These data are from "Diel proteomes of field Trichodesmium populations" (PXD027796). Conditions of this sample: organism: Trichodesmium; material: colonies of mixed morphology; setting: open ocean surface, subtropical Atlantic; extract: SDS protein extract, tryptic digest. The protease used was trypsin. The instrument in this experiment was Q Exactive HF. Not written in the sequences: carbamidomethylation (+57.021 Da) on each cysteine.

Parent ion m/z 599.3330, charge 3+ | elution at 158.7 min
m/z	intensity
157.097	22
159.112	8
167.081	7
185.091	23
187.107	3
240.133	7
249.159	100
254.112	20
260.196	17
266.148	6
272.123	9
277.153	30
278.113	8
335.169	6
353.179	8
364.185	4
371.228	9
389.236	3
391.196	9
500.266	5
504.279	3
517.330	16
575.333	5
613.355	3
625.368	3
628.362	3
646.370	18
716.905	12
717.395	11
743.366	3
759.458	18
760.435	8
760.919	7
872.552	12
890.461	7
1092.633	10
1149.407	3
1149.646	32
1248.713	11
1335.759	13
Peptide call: YLSPSVGGYLIEKELK (prob. 0.99)
Backbone bonds with an ion: 12 of 15
Peak annotations: 249.16: a2 | 1149.65: y10 | 277.15: b2 | 185.09: internal SP | 157.10: internal VG | 254.11: internal SPS-H2O | 759.46: y6 | 646.37: y5 | 260.20: y2 | 517.33: y4 | 1335.76: y12 | 872.55: y7 | 716.91: y13²⁺ | 1248.71: y11 | 1092.63: y9 | 391.20: internal GGYL | 272.12: internal SPS | 371.23: y3-H2O | 159.11: internal SV-CO | 760.44: y14²⁺ | 278.11: internal GGY | 167.08: internal SP-H2O | 500.27: internal IEKE | 575.33: y10²⁺ | 364.19: b3 | 743.37: b8-H2O | 389.24: y3 | 628.36: y5-H2O | 187.11: internal SV